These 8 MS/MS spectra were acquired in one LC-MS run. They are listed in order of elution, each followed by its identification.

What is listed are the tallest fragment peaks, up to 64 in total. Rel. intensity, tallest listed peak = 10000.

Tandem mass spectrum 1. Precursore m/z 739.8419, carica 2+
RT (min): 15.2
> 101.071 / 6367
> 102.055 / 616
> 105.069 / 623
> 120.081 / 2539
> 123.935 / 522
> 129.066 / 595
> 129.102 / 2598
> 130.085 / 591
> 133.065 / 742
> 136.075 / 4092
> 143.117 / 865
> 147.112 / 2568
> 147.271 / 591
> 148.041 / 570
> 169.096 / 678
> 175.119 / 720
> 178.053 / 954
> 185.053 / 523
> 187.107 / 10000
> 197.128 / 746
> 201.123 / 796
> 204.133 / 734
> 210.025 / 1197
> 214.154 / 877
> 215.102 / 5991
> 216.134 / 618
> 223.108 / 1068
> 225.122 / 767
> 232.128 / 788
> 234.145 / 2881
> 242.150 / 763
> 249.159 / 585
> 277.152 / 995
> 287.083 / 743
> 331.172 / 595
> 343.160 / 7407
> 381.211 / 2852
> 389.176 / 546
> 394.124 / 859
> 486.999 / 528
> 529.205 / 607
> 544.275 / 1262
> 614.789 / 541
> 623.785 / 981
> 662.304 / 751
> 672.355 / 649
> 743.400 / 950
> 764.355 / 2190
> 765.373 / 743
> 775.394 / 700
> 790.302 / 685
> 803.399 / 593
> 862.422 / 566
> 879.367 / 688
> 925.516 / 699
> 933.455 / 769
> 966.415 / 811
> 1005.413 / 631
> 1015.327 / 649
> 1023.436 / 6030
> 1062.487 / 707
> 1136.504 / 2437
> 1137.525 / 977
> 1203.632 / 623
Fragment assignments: 187.107: a2; 343.160: b3; 101.071: imm Q; 1023.436: y9; 215.102: b2; 136.075: imm Y; 234.145: y2; 381.211: y3; 129.102: y1-H2O; 147.112: y1; 120.081: imm F; 764.355: y6; 544.275: y4; 623.785: y11-H2O++; 214.154: QI-CO internal; 966.415: y8; 242.150: QI internal; 1005.413: y9-H2O; 216.134: y2-H2O; 130.085: y1-NH3
Possible sequences: {"DVQIGSDGYYFSK": 0.99}
Mods: none | Bonds covered: 9 of 12 | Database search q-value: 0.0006 | From protein: EGF-like domain-containing protein (DDB_G0270488, Q55E77) | Position in protein: 1365-1377 | Order not fixed by the main ion series: D1-V2, S6-D7, G8-Y9

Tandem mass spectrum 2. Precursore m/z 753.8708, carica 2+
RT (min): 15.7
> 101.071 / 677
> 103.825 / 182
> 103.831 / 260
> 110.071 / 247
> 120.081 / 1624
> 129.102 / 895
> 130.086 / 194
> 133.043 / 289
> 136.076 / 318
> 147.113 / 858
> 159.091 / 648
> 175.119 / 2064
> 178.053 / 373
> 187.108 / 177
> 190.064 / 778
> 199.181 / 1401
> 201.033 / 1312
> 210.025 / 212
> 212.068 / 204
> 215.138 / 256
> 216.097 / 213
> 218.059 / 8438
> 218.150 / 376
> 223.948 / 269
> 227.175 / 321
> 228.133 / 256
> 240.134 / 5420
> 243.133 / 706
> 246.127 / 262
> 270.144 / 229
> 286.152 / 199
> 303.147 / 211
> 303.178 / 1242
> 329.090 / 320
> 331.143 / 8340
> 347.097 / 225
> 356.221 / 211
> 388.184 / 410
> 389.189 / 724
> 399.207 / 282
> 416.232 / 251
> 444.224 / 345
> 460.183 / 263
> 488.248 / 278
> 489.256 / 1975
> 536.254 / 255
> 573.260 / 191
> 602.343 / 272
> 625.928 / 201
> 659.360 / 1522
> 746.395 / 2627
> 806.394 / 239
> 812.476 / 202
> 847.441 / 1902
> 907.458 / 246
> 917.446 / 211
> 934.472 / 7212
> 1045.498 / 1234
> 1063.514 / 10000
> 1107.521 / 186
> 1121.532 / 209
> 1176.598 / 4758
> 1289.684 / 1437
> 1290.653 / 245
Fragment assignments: 1063.514: y9; 218.059: b2; 331.143: b3; 934.472: y8; 1176.598: y10; 746.395: y6; 175.119: y1; 489.256: y3; 847.441: y7; 659.360: y5; 1289.684: y11; 199.181: LI-CO internal; 303.178: y2; 1045.498: y9-H2O; 190.064: a2; 243.133: IE internal; 101.071: imm Q; 159.091: imm W; 444.224: b4; 227.175: LI internal; 133.043: imm C(cam); 602.343: y4; 215.138: IE-CO internal; 416.232: a4; 303.147: a3; 917.446: y8-NH3; 286.152: y2-NH3
Possible sequences: {"GC(+57.02)LIESTSGLWQR": 0.99}
Mods: carbamidomethylation on C2 | Bonds covered: 11 of 12 | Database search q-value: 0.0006 | From protein: NPC1 protein (npcA, Q9TVK6) | Position in protein: 535-547 | Order not fixed by the main ion series: G1-C2

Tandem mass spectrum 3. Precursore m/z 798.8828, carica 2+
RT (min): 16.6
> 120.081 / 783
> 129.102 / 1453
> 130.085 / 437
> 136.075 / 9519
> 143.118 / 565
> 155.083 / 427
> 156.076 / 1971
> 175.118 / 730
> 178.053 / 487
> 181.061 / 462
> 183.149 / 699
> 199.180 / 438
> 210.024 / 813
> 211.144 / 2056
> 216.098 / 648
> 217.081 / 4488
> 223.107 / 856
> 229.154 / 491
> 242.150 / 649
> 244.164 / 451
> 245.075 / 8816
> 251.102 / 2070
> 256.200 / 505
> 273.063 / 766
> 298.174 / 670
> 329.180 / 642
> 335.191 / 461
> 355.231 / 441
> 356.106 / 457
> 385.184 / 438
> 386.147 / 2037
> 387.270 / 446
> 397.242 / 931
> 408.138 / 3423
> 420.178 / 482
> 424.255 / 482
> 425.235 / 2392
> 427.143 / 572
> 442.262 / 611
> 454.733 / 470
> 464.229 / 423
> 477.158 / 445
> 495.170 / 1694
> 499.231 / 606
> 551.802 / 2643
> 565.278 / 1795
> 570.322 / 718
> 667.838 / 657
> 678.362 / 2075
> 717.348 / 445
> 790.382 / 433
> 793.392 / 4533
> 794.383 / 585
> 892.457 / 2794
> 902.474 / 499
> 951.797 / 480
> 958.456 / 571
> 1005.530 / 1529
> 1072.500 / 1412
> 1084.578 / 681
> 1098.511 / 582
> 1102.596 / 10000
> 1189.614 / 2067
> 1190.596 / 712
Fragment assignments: 1102.596: y10; 136.075: imm Y; 245.075: b2; 793.392: y7; 217.081: a2; 408.138: b3; 892.457: y8; 551.802: y10++; 425.235: PLVD internal; 678.362: y6; 251.102: YS internal; 1189.614: y11; 211.144: PL internal; 565.278: y5; 495.170: b4; 1005.530: y9; 129.102: y1-H2O; 397.242: SPLV internal; 223.107: YS-CO internal; 183.149: PL-CO internal; 1084.578: y10-H2O; 298.174: SPL internal; 667.838: y12-H2O++; 335.191: y3; 477.158: b4-H2O; 130.085: y1-NH3; 464.229: y4
Possible sequences: {"DEYSPLVDITETSK": 0.99}
Mods: none | Bonds covered: 10 of 13 | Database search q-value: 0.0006 | From protein: Equilibrative nucleoside transporter family protein (DDB_G0283439, Q54R17) | Position in protein: 5-18 | Order not fixed by the main ion series: D1-E2, T12-K14

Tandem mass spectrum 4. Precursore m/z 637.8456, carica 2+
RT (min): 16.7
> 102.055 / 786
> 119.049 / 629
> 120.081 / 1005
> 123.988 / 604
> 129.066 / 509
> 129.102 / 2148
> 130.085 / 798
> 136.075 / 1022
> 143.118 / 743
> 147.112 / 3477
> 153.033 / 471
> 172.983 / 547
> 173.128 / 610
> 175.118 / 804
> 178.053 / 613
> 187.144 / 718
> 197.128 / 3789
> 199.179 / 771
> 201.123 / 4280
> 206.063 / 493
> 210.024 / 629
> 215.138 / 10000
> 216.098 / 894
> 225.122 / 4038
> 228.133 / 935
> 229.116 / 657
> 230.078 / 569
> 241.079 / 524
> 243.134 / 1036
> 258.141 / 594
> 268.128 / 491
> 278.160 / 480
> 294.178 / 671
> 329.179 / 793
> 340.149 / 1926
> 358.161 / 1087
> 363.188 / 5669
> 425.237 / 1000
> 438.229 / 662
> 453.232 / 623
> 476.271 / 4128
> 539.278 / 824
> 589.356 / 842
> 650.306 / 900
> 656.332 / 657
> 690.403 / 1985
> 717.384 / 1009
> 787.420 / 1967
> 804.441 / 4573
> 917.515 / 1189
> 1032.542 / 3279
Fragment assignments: 215.138: a2; 363.188: y3; 804.441: y7; 201.123: IS internal; 476.271: y4; 225.122: b2-H2O; 147.112: y1; 129.102: y1-H2O; 690.403: y6; 787.420: y7-NH3; 340.149: b3-H2O; 358.161: b3; 243.134: b2; 228.133: IN internal; 216.098: NT internal; 589.356: y5; 130.085: y1-NH3; 329.179: INT internal; 102.055: a1; 229.116: LD internal; 453.232: b4-H2O; 173.128: IS-CO internal; 258.141: y2-H2O
Possible sequences: {"ELDINTIISEK": 0.99}
Mods: none | Bonds covered: 8 of 10 | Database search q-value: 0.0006 | From protein: ABC transporter C family member 2 (abcC2, Q54VJ0) | Position in protein: 765-775 | Order not fixed by the main ion series: E1-L2, S9-E10

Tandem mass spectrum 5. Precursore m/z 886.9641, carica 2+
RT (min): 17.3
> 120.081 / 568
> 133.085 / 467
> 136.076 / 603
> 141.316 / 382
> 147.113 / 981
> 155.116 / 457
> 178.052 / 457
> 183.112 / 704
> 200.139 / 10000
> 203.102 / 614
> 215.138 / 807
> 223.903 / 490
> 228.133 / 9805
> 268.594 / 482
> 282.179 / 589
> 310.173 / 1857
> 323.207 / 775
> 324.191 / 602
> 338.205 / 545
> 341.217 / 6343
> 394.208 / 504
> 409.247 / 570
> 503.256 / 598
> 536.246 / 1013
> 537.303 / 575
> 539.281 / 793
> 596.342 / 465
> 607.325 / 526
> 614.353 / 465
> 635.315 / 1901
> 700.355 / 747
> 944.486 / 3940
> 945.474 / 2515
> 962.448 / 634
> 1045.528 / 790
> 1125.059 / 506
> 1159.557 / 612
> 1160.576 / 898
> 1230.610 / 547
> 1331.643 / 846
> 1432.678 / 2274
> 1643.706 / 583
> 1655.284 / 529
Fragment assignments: 200.139: a2; 228.133: b2; 341.217: b3; 944.486: y7; 635.315: PFYQV internal; 310.173: y2; 536.246: PFYQ internal; 147.113: y1; 1331.643: y11; 215.138: IT internal; 1045.528: y8; 323.207: b3-H2O; 700.355: y5; 203.102: TT internal; 1159.557: y9; 136.076: imm Y; 324.191: b3-NH3; 537.303: y4; 409.247: y3; 120.081: imm F; 1230.610: y10; 614.353: b6; 596.342: b6-H2O
Possible sequences: {"NLITTANTPFYQVYK": 0.99}
Mods: none | Bonds covered: 12 of 14 | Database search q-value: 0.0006 | From protein: DNA-dependent protein kinase catalytic subunit (dnapkcs, Q54UC0) | Position in protein: 521-535 | Order not fixed by the main ion series: N1-L2, P9-F10

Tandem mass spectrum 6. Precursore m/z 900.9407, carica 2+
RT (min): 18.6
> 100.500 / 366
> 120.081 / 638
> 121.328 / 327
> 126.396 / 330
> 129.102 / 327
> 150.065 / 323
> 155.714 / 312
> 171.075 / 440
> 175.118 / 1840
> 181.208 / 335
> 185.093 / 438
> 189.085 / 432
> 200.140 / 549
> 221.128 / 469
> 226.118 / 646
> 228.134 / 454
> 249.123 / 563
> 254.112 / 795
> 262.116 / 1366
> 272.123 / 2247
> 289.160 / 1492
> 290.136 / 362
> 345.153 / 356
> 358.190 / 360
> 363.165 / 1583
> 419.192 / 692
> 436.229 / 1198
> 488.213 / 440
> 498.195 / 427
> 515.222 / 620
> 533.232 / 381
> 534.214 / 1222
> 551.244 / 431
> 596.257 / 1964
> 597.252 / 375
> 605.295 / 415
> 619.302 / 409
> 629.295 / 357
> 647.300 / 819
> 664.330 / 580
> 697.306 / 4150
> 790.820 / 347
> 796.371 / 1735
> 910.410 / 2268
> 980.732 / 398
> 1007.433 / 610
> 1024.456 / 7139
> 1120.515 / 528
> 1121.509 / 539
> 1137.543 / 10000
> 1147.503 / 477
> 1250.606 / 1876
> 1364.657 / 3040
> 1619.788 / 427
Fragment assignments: 1137.543: y9; 1024.456: y8; 697.306: y5; 1364.657: y11; 910.410: y7; 272.123: b3-H2O; 596.257: y4; 175.118: y1; 796.371: y6; 363.165: TFN internal; 289.160: y2; 262.116: FN internal; 534.214: b5-NH3; 436.229: y3; 647.300: b6-NH3; 419.192: b4-H2O; 120.081: imm F; 1007.433: y8-NH3; 664.330: b6; 249.123: TF internal; 200.140: NI-CO internal; 1121.509: y9-NH3 M+1; 1120.515: y9-NH3; 221.128: TF-CO internal; 228.134: NI internal; 171.075: b2-H2O; 189.085: b2; 551.244: b5; 533.232: b5-H2O; 290.136: b3; 345.153: TFN-H2O internal
Possible sequences: {"TSTFNILNNVTC(+57.02)FNR": 0.99}
Mods: carbamidomethylation on C12 | Bonds covered: 13 of 14 | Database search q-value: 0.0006 | From protein: ABC transporter G family member 9 (abcG9, Q8T683) | Position in protein: 147-161 | Order not fixed by the main ion series: T1-S2

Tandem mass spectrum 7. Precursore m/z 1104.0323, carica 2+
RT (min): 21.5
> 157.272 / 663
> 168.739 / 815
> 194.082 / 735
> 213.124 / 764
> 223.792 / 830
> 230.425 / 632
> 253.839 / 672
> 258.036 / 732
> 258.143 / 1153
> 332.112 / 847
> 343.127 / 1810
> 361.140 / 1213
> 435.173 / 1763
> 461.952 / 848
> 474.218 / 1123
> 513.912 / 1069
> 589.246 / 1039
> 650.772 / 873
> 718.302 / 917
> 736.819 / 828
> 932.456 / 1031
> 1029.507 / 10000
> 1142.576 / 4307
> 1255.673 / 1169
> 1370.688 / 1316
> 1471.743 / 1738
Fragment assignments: 1029.507: y9; 1142.576: y10; 1471.743: y13; 1370.688: y12; 1255.673: y11; 258.143: b3; 474.218: b5; 589.246: b6; 932.456: y8; 718.302: b7-H2O
Possible sequences: {"SAVDTDFTDILPEEVAEEVK": 0.90}
Mods: none | Bonds covered: 9 of 19 | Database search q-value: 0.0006 | From protein: Nucleolar protein 58 (nop58, Q55FI4) | Position in protein: 218-237 | Order not fixed by the main ion series: S1-V3, D4-T5, E13-K20

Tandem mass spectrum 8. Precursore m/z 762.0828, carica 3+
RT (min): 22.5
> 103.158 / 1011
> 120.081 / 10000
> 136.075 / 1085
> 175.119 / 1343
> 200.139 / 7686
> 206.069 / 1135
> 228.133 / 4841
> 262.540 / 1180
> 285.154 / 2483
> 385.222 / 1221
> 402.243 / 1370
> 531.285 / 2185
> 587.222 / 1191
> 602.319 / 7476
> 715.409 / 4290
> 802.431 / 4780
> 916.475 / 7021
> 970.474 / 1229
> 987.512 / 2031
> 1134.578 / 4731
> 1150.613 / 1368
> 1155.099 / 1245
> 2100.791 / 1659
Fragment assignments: 120.081: imm F; 200.139: a2; 602.319: y5; 916.475: y8; 228.133: b2; 802.431: y7; 1134.578: y10; 715.409: y6; 285.154: b3; 531.285: y4; 987.512: y9; 402.243: y3; 175.119: y1; 970.474: y9-NH3; 385.222: y3-NH3
Possible sequences: {"NIGLVSQEPVLFANSIAENIR": 0.99}
Mods: none | Bonds covered: 11 of 20 | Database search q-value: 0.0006 | From protein: ABC transporter B family member 2 (abcB2, Q54BT3) | Position in protein: 551-571 | Order not fixed by the main ion series: N1-I2, L4-L11, N19-I20

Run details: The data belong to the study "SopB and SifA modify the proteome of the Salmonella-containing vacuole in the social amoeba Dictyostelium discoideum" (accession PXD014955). Species in the dataset: Dictyostelium discoideum and Salmonella enterica subsp. enterica serovar Typhimurium str. 14028S. The study asks how the Salmonella Typhimurium effectors SopB and SifA remodel the Salmonella-containing vacuole in the amoeba Dictyostelium discoideum. Fractions enriched in the vacuoles were isolated from amoebae infected with wild-type, sopB or sifA bacteria and analysed by gel-fractionated shotgun proteomics. Recorded for this sample: fraction: gel slice 1. Enzyme: trypsin. MS2 spectra: HCD, acquired on Q Exactive.